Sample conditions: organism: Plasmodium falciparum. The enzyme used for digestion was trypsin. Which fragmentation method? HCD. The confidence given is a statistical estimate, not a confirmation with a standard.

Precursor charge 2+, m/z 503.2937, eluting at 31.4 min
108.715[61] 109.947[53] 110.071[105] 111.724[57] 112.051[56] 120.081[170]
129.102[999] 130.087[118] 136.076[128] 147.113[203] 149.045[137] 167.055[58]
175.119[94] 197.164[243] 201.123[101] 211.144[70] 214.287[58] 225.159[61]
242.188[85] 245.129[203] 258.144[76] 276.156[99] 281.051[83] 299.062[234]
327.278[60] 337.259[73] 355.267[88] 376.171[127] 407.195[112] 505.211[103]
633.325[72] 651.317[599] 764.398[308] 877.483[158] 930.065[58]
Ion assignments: 147.113 y1+ +K; 276.156 y2+ +E; 407.195 y3+ +M; 651.317 y5+ +PF; 764.398 y6+ +L; 877.483 y7+ +L; 242.188 b2+ +KL; 355.267 b3+ +L; 129.102 y1-H2O+; 130.087 y1-NH3+; 258.144 y2-H2O+; 225.159 b2-NH3+; 337.259 b3-H2O+; 327.278 a3+; 211.144 int LP; 245.129 int PF; 376.171 int PFM; 505.211 int PFME; 120.081 Imm-F
Rank 1: KLLPFMEK
Assignment confidence: very strong, 99%
Modifications: none | Formula: C48H80N10O11S | Calculated mass: 1004.5729 Da | Bonds covered: 6 of 7 | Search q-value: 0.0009 | Measured neutral mass: 1004.573 Da